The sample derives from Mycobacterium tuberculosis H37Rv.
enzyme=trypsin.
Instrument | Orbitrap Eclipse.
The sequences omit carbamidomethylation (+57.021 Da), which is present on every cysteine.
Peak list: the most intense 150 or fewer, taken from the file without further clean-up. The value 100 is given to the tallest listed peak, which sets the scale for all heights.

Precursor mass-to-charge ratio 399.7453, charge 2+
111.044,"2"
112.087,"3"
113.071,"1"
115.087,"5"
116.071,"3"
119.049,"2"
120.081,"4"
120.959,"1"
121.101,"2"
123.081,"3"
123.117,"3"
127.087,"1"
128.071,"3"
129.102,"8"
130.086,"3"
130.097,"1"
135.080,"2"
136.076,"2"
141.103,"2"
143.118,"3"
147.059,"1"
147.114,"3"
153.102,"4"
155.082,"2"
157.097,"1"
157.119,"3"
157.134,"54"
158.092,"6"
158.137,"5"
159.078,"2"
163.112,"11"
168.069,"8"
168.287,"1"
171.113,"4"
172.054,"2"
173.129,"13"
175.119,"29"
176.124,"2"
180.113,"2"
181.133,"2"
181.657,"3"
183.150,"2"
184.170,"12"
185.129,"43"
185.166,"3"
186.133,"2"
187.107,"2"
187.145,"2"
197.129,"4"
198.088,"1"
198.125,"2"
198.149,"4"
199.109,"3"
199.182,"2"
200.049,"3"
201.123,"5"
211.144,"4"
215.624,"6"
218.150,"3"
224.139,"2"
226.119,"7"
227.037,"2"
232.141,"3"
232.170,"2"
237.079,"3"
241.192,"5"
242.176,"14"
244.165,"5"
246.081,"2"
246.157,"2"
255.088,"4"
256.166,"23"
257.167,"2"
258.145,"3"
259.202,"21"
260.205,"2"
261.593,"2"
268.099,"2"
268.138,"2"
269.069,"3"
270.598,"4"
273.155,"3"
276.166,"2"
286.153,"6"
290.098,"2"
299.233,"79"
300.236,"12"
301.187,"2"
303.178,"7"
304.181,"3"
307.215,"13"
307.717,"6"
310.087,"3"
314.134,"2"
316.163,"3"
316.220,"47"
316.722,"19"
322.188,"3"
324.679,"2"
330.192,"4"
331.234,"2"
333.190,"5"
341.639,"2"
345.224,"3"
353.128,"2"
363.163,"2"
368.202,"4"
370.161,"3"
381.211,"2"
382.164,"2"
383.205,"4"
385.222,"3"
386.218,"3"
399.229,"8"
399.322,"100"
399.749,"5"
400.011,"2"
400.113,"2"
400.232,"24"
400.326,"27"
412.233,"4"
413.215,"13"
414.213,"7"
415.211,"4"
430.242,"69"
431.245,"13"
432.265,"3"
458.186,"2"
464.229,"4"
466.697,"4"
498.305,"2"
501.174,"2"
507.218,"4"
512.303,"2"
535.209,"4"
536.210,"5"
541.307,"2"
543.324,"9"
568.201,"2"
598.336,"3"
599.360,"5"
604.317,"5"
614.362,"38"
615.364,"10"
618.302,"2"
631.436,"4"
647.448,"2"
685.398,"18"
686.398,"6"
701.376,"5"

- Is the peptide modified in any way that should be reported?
  None.

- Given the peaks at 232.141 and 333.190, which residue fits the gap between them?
  Observed difference: 101.049. Matching residue: threonine (T). Residue mass: 101.048.

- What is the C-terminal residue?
  That is arginine (R).

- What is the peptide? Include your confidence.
  LAAIPTGR [almost certain, 99%]

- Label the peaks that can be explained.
  112.087 immonium R-NH3, 157.134 a(2), 158.092 y(1)-NH3, 158.137 a(2) 13C, 159.078 int. TG, 171.113 int. PT-CO, 175.119 y(1), 176.124 y(1) 13C, 183.150 int. IP-CO, 185.129 b(2), 186.133 b(2) 13C, 199.109 int. PT, 211.144 int. IP, 215.624 y(4)++, 232.141 y(2), 256.166 b(3), 257.167 b(3) 13C, 316.163 y(3)-NH3, 333.190 y(3), 412.233 y(4)-H2O, 413.215 y(4)-NH3, 430.242 y(4), 431.245 y(4) 13C, 543.324 y(5), 614.362 y(6), 615.364 y(6) 13C, 685.398 y(7), 686.398 y(7) 13C

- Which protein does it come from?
  Peptidase M20 dimerisation domain-containing protein (Rv2522c, I6X4J0), residues 460 to 467.

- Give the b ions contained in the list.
  b2 and b3.